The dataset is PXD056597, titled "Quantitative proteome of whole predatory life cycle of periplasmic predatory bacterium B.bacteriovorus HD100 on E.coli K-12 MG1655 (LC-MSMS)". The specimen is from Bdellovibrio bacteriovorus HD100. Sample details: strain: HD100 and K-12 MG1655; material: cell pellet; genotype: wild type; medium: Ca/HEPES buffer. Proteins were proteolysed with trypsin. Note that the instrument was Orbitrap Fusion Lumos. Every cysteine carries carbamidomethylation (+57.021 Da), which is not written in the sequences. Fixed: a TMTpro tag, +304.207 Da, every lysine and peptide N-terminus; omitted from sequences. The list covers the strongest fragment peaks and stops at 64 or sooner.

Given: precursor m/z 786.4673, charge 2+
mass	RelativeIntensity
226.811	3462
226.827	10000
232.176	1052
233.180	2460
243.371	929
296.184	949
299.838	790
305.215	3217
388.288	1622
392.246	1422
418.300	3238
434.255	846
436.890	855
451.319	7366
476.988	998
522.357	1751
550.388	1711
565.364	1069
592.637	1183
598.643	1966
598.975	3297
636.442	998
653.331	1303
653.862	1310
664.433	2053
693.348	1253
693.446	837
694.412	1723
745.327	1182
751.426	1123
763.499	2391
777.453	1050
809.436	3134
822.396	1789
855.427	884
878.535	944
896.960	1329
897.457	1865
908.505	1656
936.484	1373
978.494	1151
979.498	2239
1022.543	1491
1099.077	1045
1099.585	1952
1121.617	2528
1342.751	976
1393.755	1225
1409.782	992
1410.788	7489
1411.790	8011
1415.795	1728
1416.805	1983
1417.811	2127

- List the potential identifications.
  1) LFEDVNVK [0.99]

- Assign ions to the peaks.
  305.215: whole tag
418.300: b1+
451.319: y1+
550.388: y2+
565.364: b2+
664.433: y3+
694.412: b3+
763.499: y4+
777.453: p-H2O++
809.436: b4+
878.535: y5+
908.505: b5+
1022.543: b6+
1121.617: b7+

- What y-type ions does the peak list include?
  y1, y2, y3, y4 and y5.

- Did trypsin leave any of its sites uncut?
  Missed cleavages: none.